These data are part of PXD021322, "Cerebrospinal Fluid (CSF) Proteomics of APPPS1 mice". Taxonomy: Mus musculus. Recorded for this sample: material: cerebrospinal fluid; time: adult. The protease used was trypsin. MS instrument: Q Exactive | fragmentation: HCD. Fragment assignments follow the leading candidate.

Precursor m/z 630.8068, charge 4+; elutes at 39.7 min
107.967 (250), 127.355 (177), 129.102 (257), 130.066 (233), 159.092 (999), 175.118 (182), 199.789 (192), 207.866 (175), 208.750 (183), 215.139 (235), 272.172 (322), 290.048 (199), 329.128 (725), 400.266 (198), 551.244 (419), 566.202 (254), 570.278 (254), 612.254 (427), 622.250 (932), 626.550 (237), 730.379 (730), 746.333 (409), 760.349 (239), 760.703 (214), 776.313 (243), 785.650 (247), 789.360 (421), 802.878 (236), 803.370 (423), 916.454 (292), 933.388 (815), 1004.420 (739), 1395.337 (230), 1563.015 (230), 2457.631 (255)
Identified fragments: 175.12 y1; 272.17 y2; 400.27 y3; 730.38 y6; 916.45 y7; 746.33 b13^2; 802.88 b14^2; 215.14 a2; 626.55 precursor-NH3^4; 159.09 immonium W
Best candidate: IEGHKEIHC[Carbamidomethyl]SENGLWSNEKPR [probable]
Mass error: +0.2 ppm | Explained intensity: 31% | Backbone bonds with an ion: 6 of 20 | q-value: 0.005 | From protein: Complement factor H (Cfh, P06909) | Residues the ladder does not order: I1-G13, S16-E18
Probable second peptide in the scan: C[Carbamidomethyl]PAGTYGYGC[Carbamidomethyl]R [z=2] - 329.13 b3; 612.25 y5; 933.39 y8; 1004.42 y9